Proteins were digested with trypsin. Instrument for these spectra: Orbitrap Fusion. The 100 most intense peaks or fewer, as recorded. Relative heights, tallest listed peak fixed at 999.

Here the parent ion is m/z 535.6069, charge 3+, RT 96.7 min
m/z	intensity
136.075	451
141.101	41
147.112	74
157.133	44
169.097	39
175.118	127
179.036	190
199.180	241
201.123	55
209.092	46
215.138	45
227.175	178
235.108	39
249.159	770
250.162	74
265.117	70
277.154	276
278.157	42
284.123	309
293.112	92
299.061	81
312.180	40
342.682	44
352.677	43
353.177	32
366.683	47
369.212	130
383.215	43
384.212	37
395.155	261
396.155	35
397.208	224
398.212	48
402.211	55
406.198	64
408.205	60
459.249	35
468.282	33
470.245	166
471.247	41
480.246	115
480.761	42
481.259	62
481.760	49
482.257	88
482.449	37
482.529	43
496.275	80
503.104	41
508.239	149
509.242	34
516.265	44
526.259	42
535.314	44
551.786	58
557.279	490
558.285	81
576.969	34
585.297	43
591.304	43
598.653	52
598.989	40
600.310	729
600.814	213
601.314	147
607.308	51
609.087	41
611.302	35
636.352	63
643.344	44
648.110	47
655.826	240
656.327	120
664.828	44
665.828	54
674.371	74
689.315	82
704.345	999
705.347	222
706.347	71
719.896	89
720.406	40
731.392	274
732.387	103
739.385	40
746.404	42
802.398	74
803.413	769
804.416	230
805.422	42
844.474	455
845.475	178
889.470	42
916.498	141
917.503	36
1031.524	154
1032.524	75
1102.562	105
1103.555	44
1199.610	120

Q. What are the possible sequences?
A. IYEPADIVFSSAHR
Estimated probability: 99%

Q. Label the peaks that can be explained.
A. y6 704.345; a2 249.159; y7 803.413; y11++ 600.310; y5 557.279; imm(Y) 136.075; PAD internal 284.123; b2 277.154; y12-H2O++ 655.826; y7 isotope 804.416; PADI internal 397.208; y6 isotope 705.347; y11++ isotope 600.814; y4 470.245; y9 1031.524; y11++ 2nd isotope 601.314; y8 916.498; y1 175.118; y12-H2O++ isotope 656.327; y11 1199.610; y10 1102.562; YE internal 293.112; b6 689.315; y5 isotope 558.285; PADIV internal 496.275; y9 isotope 1032.524; b7 802.398; a2 isotope 250.162; y6 2nd isotope 706.347; YE-CO internal 265.117; b3 406.198; y10++ 551.786; y7++ 402.211; PADI internal isotope 398.212; y9++ 516.265; y12++ 664.828; PADIVF internal 643.344; y3 383.215; y6++ 352.677; y11-H2O++ 591.304; y7 2nd isotope 805.422; b2 isotope 278.157; PA-CO internal 141.101; y4 isotope 471.247; y2 312.180; PA internal 169.097; FS internal 235.108; y8 isotope 917.503; y6++ isotope 353.177

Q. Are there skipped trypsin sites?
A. No, none.

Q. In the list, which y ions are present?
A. y1, y2, y3, y4, y5, y6, y7, y8, y9, y10, y11 and y12.

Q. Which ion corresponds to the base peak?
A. At m/z 704.345: y6, corresponding to the last 6 residues (FSSAHR), charge 1+.

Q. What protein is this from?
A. Pyrroline-5-carboxylate reductase (proC, C0CX88, [Clostridium] asparagiforme), residues 23 to 36.